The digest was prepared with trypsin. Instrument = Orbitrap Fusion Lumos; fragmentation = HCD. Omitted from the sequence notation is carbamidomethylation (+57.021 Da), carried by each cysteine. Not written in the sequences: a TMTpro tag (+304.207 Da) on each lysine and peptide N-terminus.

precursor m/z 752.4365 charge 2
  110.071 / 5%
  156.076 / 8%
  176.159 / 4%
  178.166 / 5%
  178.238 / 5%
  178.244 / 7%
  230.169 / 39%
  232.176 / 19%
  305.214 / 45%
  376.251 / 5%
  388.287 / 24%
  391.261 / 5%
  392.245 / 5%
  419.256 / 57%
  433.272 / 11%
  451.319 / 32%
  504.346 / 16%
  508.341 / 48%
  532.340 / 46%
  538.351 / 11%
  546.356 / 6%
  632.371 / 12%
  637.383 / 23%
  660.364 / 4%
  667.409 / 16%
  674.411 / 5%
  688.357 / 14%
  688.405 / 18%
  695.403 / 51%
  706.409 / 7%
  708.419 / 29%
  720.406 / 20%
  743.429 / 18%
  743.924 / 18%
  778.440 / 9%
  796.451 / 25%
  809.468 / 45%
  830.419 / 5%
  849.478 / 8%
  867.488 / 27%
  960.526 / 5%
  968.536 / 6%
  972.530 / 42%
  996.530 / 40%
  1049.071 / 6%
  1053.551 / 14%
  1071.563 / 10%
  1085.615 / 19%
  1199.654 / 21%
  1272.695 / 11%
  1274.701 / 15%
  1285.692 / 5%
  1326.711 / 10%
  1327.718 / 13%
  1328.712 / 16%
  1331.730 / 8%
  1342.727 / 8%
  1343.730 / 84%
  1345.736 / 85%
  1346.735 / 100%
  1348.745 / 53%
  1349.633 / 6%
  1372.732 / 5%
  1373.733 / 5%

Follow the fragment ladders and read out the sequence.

With a charge of 2+, the precursor at m/z 752.4365 amounts to 1502.858 Da as a neutral molecule.

y ions in order from the C-terminus, measured from water plus a proton (19.018):
y1 451.319: +432.301 = K(+304.21)
y2 508.341: +57.022 = G
y3 637.383: +129.042 = E
y4 708.419: +71.036 = A
y5 809.468: +101.049 = T
y6 972.530: +163.062 = Y
y7 1085.615: +113.085 = L/I
From the last y ion to the intact peptide (MH+): 418.25 = N with the terminal +304.21

For the b series, read from the N-terminus and start from a proton (1.007):
b1 419.256: +418.249 = N with the terminal +304.21
b2 532.340: +113.084 = L/I
b3 695.403: +163.063 = Y
b4 796.451: +101.048 = T
b5 867.488: +71.037 = A
b6 996.530: +129.042 = E
b7 1053.551: +57.021 = G
Step from the final b ion to the whole peptide (MH+ - H2O): 432.30 = K(+304.21)

The sequence assigned to this spectrum is NLYTAEGK, and its computed mass is 1502.859 Da. Caveat: nothing in these steps tells L from I.

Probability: 0.99
Marked peaks:
305.214 whole tag
391.261 a1
419.256 b1
451.319 y1
504.346 a2
508.341 y2
532.340 b2
637.383 y3
667.409 a3
695.403 b3
708.419 y4
743.429 parent-H2O²⁺
743.924 parent-NH3²⁺
778.440 b4-H2O
796.451 b4
809.468 y5
849.478 b5-H2O
867.488 b5
968.536 a6
972.530 y6
996.530 b6
1053.551 b7
1085.615 y7